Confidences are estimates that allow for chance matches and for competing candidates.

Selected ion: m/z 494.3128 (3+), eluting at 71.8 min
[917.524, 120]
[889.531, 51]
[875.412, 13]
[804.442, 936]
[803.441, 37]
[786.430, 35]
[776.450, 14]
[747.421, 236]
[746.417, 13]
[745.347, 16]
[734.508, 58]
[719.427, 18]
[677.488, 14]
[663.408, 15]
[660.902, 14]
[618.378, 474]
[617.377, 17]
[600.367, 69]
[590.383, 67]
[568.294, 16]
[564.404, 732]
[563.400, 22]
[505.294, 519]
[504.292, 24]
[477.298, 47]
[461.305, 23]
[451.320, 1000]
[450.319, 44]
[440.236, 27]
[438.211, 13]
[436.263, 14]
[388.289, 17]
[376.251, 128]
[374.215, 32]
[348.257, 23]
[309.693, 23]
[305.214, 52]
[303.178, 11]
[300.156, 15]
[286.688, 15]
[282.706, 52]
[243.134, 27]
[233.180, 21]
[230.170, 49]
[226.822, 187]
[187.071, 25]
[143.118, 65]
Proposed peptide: [TMTpro]-AELEGIIK[TMTpro] (confidence 99%)
Modified residues: a TMTpro tag on the N-terminus and a TMTpro tag on K8 | Formula: C55[13C]14H119N11[15N]4O19 | Share of listed intensity explained: 87% | Bond coverage: 7 of 7
Matched peaks: 187.071: int EG, 243.134: int EL, 282.706: y2(2+), 300.156: int LEG, 305.214: whole tag, 348.257: a1, 376.251: b1, 451.320: y1, 477.298: a2, 505.294: b2, 564.404: y2, 590.383: a3, 600.367: b3-H2O, 618.378: b3, 677.488: y3, 719.427: a4, 734.508: y4, 747.421: b4, 776.450: a5, 786.430: b5-H2O, 804.442: b5, 889.531: a6, 917.524: b6

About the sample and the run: Proteolysis was carried out with trypsin. Note that the instrument was Orbitrap Fusion Lumos.